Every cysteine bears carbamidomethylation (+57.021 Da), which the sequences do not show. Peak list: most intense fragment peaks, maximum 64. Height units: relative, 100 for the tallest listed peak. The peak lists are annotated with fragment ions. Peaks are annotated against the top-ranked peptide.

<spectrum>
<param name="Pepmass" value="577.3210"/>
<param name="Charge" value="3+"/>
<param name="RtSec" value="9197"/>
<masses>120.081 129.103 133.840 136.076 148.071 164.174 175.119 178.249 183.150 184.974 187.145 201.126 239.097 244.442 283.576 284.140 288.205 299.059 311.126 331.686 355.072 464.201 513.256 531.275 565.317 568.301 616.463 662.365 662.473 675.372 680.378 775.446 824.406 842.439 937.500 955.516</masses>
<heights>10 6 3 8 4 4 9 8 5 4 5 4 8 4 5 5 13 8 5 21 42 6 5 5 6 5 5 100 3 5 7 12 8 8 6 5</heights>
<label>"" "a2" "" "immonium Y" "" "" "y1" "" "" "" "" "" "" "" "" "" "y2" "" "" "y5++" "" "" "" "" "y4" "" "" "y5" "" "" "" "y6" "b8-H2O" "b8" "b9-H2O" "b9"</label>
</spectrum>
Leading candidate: GVDQLVETIIPYNLR
Confidence in the match: 0.90
Calculated mass: 1728.9410 Da
Explained intensity: 55%
Backbone bonds with an ion: 6 of 14
Source protein: Probable manganese-transporting ATPase catp-8 (catp-8, P90747)
Location: 2-16
Protein's organism: Caenorhabditis elegans

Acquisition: Material from Caenorhabditis elegans was analysed. Experimental condition: material: whole body; genotype: wild type; treatment: Escherichia coli OP50 (control); time: 12 h post L4 (young adult); medium: peptone-free medium plates. Digestion protease: trypsin. Setup: Orbitrap Fusion Lumos, HCD.